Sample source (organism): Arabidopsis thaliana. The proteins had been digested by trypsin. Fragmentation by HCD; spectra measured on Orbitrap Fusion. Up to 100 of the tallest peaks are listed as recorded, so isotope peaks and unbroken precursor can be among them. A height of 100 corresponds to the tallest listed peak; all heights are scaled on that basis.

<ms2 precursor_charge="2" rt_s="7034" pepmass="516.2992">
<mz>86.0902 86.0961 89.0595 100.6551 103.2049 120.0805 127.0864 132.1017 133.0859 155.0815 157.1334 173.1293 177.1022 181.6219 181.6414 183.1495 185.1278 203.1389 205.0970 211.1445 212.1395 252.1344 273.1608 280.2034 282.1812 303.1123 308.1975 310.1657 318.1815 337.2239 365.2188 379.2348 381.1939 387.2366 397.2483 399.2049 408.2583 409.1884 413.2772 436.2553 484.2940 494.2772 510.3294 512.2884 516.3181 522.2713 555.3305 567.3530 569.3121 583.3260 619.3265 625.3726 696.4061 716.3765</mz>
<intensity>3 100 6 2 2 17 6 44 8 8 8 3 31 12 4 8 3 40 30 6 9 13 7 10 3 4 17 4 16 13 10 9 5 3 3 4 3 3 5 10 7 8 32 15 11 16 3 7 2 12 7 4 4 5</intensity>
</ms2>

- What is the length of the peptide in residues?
  10 amino acid residues.

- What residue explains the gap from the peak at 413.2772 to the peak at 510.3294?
  A residue mass of 97.0528, that of proline (P), matches the observed gap of 97.0522.

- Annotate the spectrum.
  [(132.1017, "y1 +L"), (203.1389, "y2 +A"), (413.2772, "y4 +PI"), (510.3294, "y5 +P"), (567.3530, "y6 +G"), (205.0970, "b2 +GF"), (318.1815, "b3 +I"), (522.2713, "b5 +FG"), (619.3265, "b6 +P"), (716.3765, "b7 +P"), (185.1278, "y2-H2O"), (177.1022, "a2"), (494.2772, "a5"), (127.0864, "int GP-CO"), (155.0815, "int GP"), (183.1495, "int PI-CO"), (211.1445, "int PI"), (252.1344, "int GPP"), (282.1812, "int PIA"), (308.1975, "int PPI"), (365.2188, "int GPPI"), (379.2348, "int PPIA"), (399.2049, "int FGPP"), (86.0961, "immonium L/I"), (120.0805, "immonium F")]

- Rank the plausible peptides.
  GFIFGPPIAL - 0.95 or GFLFGPPIAL - 0.05

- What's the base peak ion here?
  m/z 86.0961 represents immonium L/I, namely the immonium ion of leucine or isoleucine.

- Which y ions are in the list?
  y1, y2, y4, y5 and y6.

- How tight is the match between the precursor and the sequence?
  Compared with the calculated m/z (516.2999), the error amounts to -1.3 ppm.

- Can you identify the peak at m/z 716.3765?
  The peak at m/z 716.3765 is the ion b7, which here means the first 7 residues (GFIFGPP), charge 1+.